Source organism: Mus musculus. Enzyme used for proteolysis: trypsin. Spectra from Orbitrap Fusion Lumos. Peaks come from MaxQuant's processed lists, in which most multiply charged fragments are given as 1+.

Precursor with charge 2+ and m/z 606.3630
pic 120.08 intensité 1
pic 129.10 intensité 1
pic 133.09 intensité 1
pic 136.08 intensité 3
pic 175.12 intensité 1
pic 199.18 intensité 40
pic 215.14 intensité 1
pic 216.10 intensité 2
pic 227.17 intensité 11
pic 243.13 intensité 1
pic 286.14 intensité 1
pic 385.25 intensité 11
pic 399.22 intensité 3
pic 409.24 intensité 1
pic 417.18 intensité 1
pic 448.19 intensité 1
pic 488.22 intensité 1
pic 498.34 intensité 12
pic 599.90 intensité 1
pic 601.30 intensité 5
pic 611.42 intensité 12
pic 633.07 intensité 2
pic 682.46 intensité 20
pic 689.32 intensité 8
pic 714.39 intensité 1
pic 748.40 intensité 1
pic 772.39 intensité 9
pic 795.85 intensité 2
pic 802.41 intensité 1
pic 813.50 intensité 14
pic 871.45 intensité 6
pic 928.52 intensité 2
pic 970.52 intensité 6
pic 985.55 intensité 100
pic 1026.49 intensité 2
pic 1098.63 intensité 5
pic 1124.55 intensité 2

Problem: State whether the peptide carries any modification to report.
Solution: Yes. Reportable: deamidation on N4.

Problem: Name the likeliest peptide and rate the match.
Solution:
* LIGN(+0.98)MALLPLR: 0.99

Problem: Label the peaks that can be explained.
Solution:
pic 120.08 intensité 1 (?)
pic 129.10 intensité 1 (?)
pic 133.09 intensité 1 (?)
pic 136.08 intensité 3 (?)
pic 175.12 intensité 1 (y1)
pic 199.18 intensité 40 (a2)
pic 215.14 intensité 1 (?)
pic 216.10 intensité 2 (?)
pic 227.17 intensité 11 (b2)
pic 243.13 intensité 1 (?)
pic 286.14 intensité 1 (internal-IGN(+0.98))
pic 385.25 intensité 11 (y3)
pic 399.22 intensité 3 (b4)
pic 409.24 intensité 1 (?)
pic 417.18 intensité 1 (internal-IGN(+0.98)M)
pic 448.19 intensité 1 (?)
pic 488.22 intensité 1 (?)
pic 498.34 intensité 12 (y4)
pic 599.90 intensité 1 (?)
pic 601.30 intensité 5 (b6)
pic 611.42 intensité 12 (y5)
pic 633.07 intensité 2 (?)
pic 682.46 intensité 20 (y6)
pic 689.32 intensité 8 (?)
pic 714.39 intensité 1 (b7)
pic 748.40 intensité 1 (?)
pic 772.39 intensité 9 (?)
pic 795.85 intensité 2 (?)
pic 802.41 intensité 1 (?)
pic 813.50 intensité 14 (y7)
pic 871.45 intensité 6 (?)
pic 928.52 intensité 2 (y8)
pic 970.52 intensité 6 (?)
pic 985.55 intensité 100 (y9)
pic 1026.49 intensité 2 (?)
pic 1098.63 intensité 5 (y10)
pic 1124.55 intensité 2 (?)

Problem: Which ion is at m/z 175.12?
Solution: The identity of the m/z 175.12 peak is y1: the last residue (R), charge 1+.

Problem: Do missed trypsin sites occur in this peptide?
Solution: No.

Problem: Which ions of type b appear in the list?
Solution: b2, b4, b6 and b7.